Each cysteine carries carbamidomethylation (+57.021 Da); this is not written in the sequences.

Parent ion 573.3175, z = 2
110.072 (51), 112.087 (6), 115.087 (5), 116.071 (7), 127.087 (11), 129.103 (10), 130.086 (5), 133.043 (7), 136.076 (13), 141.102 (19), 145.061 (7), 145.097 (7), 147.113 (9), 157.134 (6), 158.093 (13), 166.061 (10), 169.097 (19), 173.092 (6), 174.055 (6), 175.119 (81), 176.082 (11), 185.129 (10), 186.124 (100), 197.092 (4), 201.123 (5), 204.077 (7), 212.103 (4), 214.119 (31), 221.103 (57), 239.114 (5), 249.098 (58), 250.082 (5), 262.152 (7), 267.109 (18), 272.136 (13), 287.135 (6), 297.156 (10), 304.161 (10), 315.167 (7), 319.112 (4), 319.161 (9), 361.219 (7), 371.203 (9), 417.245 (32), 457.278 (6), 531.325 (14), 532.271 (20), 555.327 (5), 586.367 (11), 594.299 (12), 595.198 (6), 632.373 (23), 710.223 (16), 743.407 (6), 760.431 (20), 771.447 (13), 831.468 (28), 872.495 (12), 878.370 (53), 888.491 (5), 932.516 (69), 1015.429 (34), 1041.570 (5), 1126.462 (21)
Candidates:
#1 NVTAQTGIVSR (confidence 0.99)
PTMs: none; Molecular formula: C47H84N16O17; Calculated mass: 1144.6200 Da; Mass error: +0.4 ppm; Matched intensity: 40%; Cleavages seen: 8 of 10; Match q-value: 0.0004
What each peak is: a2+ at 186.12 | y1+ at 175.12 | y9+ at 932.52 | b2+ at 214.12 | y8+ at 831.47 | y6+ at 632.37 | y7+ at 760.43 | y5+ at 531.33 | y1-NH3+ at 158.09 | b3-H2O+ at 297.16 | y3+ at 361.22 | y2+ at 262.15 | b3+ at 315.17 | y7-NH3+ at 743.41 | R-NH3 immonium at 112.09 | int QTG at 287.14 | y4-NH3+ at 457.28 | b2-NH3+ at 197.09

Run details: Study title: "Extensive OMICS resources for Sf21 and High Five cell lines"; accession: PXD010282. The study's record names Spodoptera frugiperda and Trichoplusia ni. Sample details: strain: Sf21; material: cells; extract: tryptic peptides, high pH reversed-phase prefractionated; method: MaxQuant Andromeda peak list, HCD FTMS. Protease: trypsin. Fragments with a clear isotope pattern were recalculated as singly charged ions.